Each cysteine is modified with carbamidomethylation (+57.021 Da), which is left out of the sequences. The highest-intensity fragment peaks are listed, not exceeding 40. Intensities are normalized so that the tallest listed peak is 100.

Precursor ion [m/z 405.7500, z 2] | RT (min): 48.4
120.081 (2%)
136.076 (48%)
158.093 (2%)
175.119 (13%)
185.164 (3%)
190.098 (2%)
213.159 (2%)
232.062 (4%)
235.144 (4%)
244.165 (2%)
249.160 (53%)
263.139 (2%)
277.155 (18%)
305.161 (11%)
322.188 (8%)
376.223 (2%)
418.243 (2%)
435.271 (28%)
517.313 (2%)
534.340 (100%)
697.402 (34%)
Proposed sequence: LYVIFR
Estimated probability: 0.90
Molecular formula: C41H63N9O8
Intensity explained: 98%
Bonds covered: 5 of 5
Measured neutral mass: 809.485 Da
Residues whose order the peaks leave open: none
Ion assignments: immonium F 120.08, immonium Y 136.08, y1-NH3 158.09, y1 175.12, int. VI-CO 185.16, int. VI 213.16, int. YV-CO 235.14, a2 249.16, int. YV 263.14, b2 277.16, y2-NH3 305.16, y2 322.19, b3 376.22, y3-NH3 418.24, y3 435.27, y4-NH3 517.31, y4 534.34, y5 697.40

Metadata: organism=Homo sapiens. The digestion used trypsin. Method used for fragmentation: HCD.